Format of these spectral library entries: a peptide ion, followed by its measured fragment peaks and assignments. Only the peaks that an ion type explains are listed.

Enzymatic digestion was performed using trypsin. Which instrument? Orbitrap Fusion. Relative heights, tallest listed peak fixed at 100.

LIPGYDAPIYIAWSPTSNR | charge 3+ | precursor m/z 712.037
159.091 38 Imm-W
175.118 11 y1
199.180 30 a2
227.175 12 b2
287.650 16 y5++
433.172 9 internal PGYD
504.209 14 internal PGYDA
574.295 82 y5
661.327 77 y6
847.407 100 y7
918.443 59 y8
954.476 14 y17++
1031.530 12 y9
1103.582 12 b10
1404.721 15 y12
P(correct): 0.99

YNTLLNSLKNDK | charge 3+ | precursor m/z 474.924
129.102 16 y1-H2O
130.086 10 y1-NH3
136.075 100 Imm-Y
147.112 17 y1
187.144 33 internal TL-CO
215.139 13 internal TL
261.087 6 b2-NH3
278.113 11 b2
376.182 7 y3
409.721 7 y7++
466.264 22 y8++
504.276 7 y4
522.806 11 y9++
573.329 19 y10++
621.346 12 y11-H2O++
621.838 18 y11-NH3++
630.349 12 y11++
704.391 11 y6
801.409 7 y7-NH3
818.435 25 y7
931.516 23 y8
P(correct): 0.99